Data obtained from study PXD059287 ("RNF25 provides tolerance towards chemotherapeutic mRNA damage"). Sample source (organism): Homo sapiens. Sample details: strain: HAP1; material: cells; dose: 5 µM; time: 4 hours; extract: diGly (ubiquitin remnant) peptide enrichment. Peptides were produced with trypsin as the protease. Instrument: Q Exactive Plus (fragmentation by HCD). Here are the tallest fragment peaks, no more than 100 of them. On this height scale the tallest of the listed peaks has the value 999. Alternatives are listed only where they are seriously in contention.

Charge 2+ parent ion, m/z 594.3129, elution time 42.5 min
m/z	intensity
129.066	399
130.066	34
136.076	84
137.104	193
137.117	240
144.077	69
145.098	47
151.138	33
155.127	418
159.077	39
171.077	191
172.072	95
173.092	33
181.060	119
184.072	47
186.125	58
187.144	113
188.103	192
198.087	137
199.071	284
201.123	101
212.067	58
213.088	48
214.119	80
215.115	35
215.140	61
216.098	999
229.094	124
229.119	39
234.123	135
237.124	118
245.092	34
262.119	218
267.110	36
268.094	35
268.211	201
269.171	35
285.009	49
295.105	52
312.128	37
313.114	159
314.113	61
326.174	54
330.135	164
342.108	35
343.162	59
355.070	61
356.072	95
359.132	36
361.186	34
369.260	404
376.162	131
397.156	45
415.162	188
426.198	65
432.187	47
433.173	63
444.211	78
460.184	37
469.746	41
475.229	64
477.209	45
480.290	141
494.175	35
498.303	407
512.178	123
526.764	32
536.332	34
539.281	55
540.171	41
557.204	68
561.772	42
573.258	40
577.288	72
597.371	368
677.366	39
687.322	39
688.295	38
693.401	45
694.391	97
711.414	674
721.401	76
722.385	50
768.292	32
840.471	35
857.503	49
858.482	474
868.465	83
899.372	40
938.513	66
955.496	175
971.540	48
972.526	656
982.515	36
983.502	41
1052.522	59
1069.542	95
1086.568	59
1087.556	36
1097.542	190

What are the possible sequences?
TNNFNVETLK[+8.0142], probability 99%

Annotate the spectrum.
- y1, 155.127
- y2, 268.211
- y3, 369.260
- y4, 498.303
- y5, 597.371
- y6, 711.414
- y7, 858.482
- y8, 972.526
- y9, 1086.568
- b2, 216.098
- b4, 477.209
- y1-H2O, 137.117
- y4-H2O, 480.290
- y6-H2O, 693.401
- y6-NH3, 694.391
- y7-H2O, 840.471
- y8-NH3, 955.496
- y9-NH3, 1069.542
- b2-H2O, 198.087
- b2-NH3, 199.071
- b3-H2O, 312.128
- b3-NH3, 313.114
- b4-NH3, 460.184
- a2, 188.103
- int(NV-CO), 186.125
- int(TL-CO), 187.144
- int(VE-CO), 201.123
- int(NV), 214.119
- int(TL), 215.140
- int(NN), 229.094
- int(VE), 229.119
- int(NF-CO), 234.123
- int(NF), 262.119
- int(NVE), 343.162
- int(FNV), 361.186
- int(NNF), 376.162
- int(NVET), 444.211
- int(NFNV), 475.229

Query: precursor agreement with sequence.
The computed m/z is 594.3110; the error is therefore +3.3 ppm.

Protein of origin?
Glycogen [starch] synthase, muscle (GYS1, P13807), residues 372 to 381; the same sequence is also encoded elsewhere (other genes: 1).